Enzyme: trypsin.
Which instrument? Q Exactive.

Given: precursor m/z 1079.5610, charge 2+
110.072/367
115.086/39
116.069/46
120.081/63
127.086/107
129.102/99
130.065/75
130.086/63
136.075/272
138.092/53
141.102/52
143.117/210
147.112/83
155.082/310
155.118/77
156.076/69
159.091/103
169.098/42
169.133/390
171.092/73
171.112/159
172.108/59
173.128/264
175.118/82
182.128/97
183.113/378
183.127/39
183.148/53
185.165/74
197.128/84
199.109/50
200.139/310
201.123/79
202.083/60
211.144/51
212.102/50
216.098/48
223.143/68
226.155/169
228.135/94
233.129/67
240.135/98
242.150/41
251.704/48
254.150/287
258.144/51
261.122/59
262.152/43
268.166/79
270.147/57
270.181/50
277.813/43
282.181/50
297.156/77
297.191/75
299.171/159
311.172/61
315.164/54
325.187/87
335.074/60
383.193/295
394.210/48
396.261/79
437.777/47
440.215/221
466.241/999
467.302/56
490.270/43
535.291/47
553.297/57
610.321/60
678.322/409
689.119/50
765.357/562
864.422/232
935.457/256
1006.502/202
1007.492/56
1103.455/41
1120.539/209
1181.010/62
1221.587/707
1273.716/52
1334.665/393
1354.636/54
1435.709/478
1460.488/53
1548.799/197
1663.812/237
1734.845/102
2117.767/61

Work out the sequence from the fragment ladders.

From precursor m/z 1079.5610 and charge 2+, the neutral mass comes to 2157.107 Da.

y series | from C-terminus | start H2O + H+ (19.018):
y1 175.118: +156.100 = R
y2 262.152: +87.034 = S
y4 466.241: +204.089 = a mass that would fit F + G
y6 678.322: +212.081 = a mass that would fit D + P
y7 765.357: +87.035 = S
y8 864.422: +99.065 = V
y9 935.457: +71.035 = A
y10 1006.502: +71.045 = A
y11 1120.539: +114.037 = N
y12 1221.587: +101.048 = T
y13 1334.665: +113.078 = L/I
y14 1435.709: +101.044 = T
y15 1548.799: +113.090 = L/I
y16 1663.812: +115.013 = D
y17 1734.845: +71.033 = A
Gap between the last y ion and the whole peptide (MH+): 423.27 = unidentified residues

Take a proton (1.007) as the start and read the b series from the N-terminus:
b2 171.112: +170.105 = a mass that would fit A + V, or G + L/I
b3 228.135: +57.023 = G
b4 325.187: +97.052 = P
b 610.321: +285.134 = a mass that would fit E + R, or V + W

b 325.187 plus y 1734.845 differs from the neutral mass plus two protons by 99.09 = V

Result: <170.105>GPVADLTLTNAAVS<212.081><204.089>SR, incomplete where a mass is shown. Read L as L or I.

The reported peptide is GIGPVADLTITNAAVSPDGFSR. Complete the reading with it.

GI accounts for the 170.105 gap (calc. 170.106).
PD accounts for the 212.081 gap (calc. 212.080).
GF accounts for the 204.089 gap (calc. 204.090).
Whole peptide: calculated 2157.107 Da, measured 2157.107.

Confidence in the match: 0.99
What each peak is: 120.081 = F immonium | 127.086 = int. GP-CO | 143.117 = a2 | 155.082 = int. GP | 169.133 = int. PV-CO | 171.112 = b2 | 175.118 = y1 | 197.128 = int. PV | 200.139 = a3 | 216.098 = int. TN | 228.135 = b3 | 240.135 = int. AVS-H2O | 242.150 = int. AAV | 254.150 = int. GPV | 258.144 = int. AVS | 262.152 = y2 | 268.166 = int. IGP | 297.191 = a4 | 325.187 = b4 | 383.193 = int. PVAD | 466.241 = y4 | 610.321 = b7 | 678.322 = y6 | 765.357 = y7 | 864.422 = y8 | 935.457 = y9 | 1006.502 = y10 | 1120.539 = y11 | 1221.587 = y12 | 1334.665 = y13 | 1435.709 = y14 | 1548.799 = y15 | 1663.812 = y16 | 1734.845 = y17